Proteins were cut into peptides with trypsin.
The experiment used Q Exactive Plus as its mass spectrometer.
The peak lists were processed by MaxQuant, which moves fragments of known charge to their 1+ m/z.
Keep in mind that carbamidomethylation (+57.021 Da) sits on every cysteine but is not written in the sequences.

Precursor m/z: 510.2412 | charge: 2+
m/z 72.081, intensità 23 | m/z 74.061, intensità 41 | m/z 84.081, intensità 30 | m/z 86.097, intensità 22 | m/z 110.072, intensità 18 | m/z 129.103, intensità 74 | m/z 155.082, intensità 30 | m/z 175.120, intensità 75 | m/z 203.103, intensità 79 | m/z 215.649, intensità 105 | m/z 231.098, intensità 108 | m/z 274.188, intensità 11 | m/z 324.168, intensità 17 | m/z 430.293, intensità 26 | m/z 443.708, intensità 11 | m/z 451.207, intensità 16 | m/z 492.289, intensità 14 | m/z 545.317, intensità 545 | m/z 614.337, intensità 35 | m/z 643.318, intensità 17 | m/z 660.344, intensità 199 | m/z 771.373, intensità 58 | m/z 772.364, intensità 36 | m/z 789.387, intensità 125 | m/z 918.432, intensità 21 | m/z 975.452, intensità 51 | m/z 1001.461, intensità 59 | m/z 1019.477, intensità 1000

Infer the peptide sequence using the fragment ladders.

The precursor, m/z 510.2412 with charge state 2+, has neutral mass 1018.468 Da.

The y series goes from the C-terminus, and its starting value is water plus a proton (19.018):
y1 175.120: +156.102 = R
y2 274.188: +99.068 = V
y3 430.293: +156.105 = R
y4 545.317: +115.024 = D
y5 660.344: +115.027 = a gap consistent with D
y6 789.387: +129.043 = E
y7 918.432: +129.045 = E
MH+ minus the last y ion: 101.04 = T

That gives TEE[115.027 Da]DRVR; these steps do not settle the rest.

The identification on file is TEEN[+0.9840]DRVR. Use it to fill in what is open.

115.027 Da is N[+0.9840], whose residues add up to 115.027.
Peptide mass: 1018.468 Da (calculated).

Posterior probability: 99%
Peaks accounted for: {"V immonium": 72.081, "a1": 74.061, "y1": 175.120, "a2": 203.103, "b2": 231.098, "y2": 274.188, "y3": 430.293, "y7-NH3^2": 451.207, "y4": 545.317, "y5-NH3": 643.318, "y5": 660.344, "y6-H2O": 771.373, "y6-NH3": 772.364, "y6": 789.387, "y7": 918.432, "precursor": 1019.477}